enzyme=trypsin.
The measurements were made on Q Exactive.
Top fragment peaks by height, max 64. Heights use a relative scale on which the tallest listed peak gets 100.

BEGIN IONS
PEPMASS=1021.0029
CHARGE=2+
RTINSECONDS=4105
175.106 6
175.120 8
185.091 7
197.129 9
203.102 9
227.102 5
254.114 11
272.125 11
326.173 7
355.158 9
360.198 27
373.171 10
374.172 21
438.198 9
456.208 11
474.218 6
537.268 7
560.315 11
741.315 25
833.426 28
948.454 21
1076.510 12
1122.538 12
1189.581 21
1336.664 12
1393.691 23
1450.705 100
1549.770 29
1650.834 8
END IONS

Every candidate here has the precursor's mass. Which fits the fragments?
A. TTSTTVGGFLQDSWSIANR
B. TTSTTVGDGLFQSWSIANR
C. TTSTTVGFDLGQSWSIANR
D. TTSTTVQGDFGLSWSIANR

Best fit: A

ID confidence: high, 99%
Explained peaks: y1 = 175.120; y3 = 360.198; y5 = 560.315; y7 = 833.426; y8 = 948.454; y9 = 1076.510; y10 = 1189.581; y11 = 1336.664; y12 = 1393.691; y13 = 1450.705; y14 = 1549.770; y15 = 1650.834; b2 = 203.102; b2-18 = 185.091; b3-18 = 272.125; b4-18 = 373.171; b5-18 = 474.218; a2 = 175.106